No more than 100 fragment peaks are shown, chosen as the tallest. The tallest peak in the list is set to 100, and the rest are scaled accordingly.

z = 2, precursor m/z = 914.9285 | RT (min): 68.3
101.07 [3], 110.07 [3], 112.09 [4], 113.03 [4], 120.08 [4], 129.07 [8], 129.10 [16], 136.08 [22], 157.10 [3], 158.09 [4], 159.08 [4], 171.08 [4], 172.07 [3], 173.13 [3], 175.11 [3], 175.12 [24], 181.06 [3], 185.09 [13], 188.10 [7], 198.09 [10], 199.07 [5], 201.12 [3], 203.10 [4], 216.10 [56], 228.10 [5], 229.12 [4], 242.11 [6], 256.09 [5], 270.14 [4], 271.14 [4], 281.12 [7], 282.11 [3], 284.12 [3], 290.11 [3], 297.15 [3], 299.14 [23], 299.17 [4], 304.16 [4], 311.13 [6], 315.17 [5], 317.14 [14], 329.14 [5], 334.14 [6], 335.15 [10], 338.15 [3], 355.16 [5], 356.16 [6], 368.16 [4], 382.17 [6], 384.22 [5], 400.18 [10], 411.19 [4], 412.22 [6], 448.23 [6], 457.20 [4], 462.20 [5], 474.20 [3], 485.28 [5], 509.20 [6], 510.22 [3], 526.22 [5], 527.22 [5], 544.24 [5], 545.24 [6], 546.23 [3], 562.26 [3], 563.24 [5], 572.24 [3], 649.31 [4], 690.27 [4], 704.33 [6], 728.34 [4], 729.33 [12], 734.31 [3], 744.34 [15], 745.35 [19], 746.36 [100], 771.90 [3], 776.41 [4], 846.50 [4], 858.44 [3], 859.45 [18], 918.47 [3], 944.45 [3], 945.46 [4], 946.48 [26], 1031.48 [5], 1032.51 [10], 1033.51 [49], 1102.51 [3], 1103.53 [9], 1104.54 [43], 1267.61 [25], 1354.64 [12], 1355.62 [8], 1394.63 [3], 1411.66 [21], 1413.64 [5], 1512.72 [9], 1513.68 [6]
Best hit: TNTTGSYASSLPSNLC[Carbamidomethyl]R
Conf.: 99%
Modified residues: carbamidomethylation on C16
Mass error: +0.2 ppm
Bonds covered: 14 of 16
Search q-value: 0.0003
Neutral mass: 1827.842 Da
Annotated peaks:
  175.12 y1+ +R
  335.15 y2+ +C[Carbamidomethyl]
  448.23 y3+ +L
  649.31 y5+ +SN
  746.36 y6+ +P
  859.45 y7+ +L
  946.48 y8+ +S
  1033.51 y9+ +S
  1104.54 y10+ +A
  1267.61 y11+ +Y
  1354.64 y12+ +S
  1411.66 y13+ +G
  1512.72 y14+ +T
  216.10 b2+ +TN
  317.14 b3+ +T
  158.09 y1-NH3+
  728.34 y6-H2O+
  729.33 y6-NH3+
  1394.63 y13-NH3+
  198.09 b2-H2O+
  199.07 b2-NH3+
  299.14 b3-H2O+
  400.18 b4-H2O+
  457.20 b5-H2O+
  544.24 b6-H2O+
  188.10 a2+
  157.10 int. PS-CO
  159.08 int. TG
  173.13 int. SL-CO
  175.11 int. TT-CO
  185.09 int. PS
  201.12 int. SL
  203.10 int. TT
  297.15 int. SNL-H2O
  315.17 int. SNL
  412.22 int. LPSN
  112.09 imm R-NH3
  136.08 imm Y

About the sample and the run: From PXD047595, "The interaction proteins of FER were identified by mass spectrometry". Biological source: Arabidopsis thaliana. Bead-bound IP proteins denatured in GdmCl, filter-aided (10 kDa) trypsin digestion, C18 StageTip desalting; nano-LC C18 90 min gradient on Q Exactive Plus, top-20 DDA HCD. Experimental condition: genotype: FER-GFP transgenic; treatment: FER-GFP pull-down. Enzymatic digestion was performed using trypsin. Fragment spectra were generated by HCD and measured on Q Exactive Plus.